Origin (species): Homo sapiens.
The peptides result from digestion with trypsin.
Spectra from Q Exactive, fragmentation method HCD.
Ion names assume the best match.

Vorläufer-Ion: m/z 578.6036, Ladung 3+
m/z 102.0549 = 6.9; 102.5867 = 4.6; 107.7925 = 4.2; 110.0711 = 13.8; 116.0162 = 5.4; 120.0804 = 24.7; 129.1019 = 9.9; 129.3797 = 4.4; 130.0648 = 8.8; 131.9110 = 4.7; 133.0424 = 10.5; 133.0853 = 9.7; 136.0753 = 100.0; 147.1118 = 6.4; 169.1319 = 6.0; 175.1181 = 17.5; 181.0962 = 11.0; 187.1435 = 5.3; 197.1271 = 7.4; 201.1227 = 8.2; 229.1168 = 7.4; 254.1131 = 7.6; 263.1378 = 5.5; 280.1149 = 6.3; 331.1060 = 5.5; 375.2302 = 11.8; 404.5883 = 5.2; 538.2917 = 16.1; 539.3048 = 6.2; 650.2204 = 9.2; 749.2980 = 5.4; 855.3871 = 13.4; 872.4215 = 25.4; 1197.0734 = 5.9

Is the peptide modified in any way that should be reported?
Yes, it carries carbamidomethylation on C4 and carbamidomethylation on C5.

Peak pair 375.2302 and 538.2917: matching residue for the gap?
Observed 163.0615, residue mass 163.0633, matched to tyrosine (Y).

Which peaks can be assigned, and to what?
mz,ion
175.1181,y1 +R
375.2302,y3 +SL
538.2917,y4 +Y
872.4215,y7 +GNY
229.1168,b2 +VE
650.2204,b5 +TC[Carbamidomethyl]C[Carbamidomethyl]
749.2980,b6 +V
855.3871,y7-17
201.1227,a2
102.0549,immonium E
133.0424,immonium C(cam)
136.0753,immonium Y

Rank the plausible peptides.
VETC[Carbamidomethyl]C[Carbamidomethyl]VIGNYYSLR [secure, 99%]

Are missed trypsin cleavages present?
Missed sites: 0.